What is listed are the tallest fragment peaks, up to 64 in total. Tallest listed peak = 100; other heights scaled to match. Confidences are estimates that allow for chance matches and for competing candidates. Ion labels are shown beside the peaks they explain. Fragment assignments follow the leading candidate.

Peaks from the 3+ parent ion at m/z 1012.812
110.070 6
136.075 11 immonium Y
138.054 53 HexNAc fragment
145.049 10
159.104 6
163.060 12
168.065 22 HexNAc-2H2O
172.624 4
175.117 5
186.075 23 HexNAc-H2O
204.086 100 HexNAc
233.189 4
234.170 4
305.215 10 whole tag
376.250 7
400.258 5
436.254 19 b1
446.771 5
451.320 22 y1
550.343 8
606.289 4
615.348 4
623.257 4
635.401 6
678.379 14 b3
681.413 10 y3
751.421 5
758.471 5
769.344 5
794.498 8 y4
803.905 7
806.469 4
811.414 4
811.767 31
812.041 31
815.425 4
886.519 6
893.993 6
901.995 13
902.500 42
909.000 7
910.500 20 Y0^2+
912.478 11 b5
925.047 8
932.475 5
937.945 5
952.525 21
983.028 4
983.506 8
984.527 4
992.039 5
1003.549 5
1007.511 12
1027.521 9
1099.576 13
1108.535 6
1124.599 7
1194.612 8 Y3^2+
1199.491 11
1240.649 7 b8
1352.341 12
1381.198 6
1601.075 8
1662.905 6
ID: [TMTpro]-MLEAYN[Glycan:HexNAc2Hex5]LTEK[TMTpro]
Posterior probability: 90%
Theoretical neutral mass: 3035.4275 Da; Share of listed intensity explained: 45%; Backbone bonds with an ion: 7 of 9; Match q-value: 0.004; From protein: Collagen alpha-1(XII) chain (COL12A1, Q99715); Protein positions: 2523-2532; Observed mass: 3035.414 Da

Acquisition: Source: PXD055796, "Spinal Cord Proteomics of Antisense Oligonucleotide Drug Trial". The sample was obtained from Homo sapiens. Experimental condition: run type: fraction series; material: spinal cord tissue; extract: high-pH reversed-phase peptide fraction; fraction: 86. Enzyme used for proteolysis: trypsin. For these measurements the instrument was Orbitrap Astral and fragmentation was done by HCD.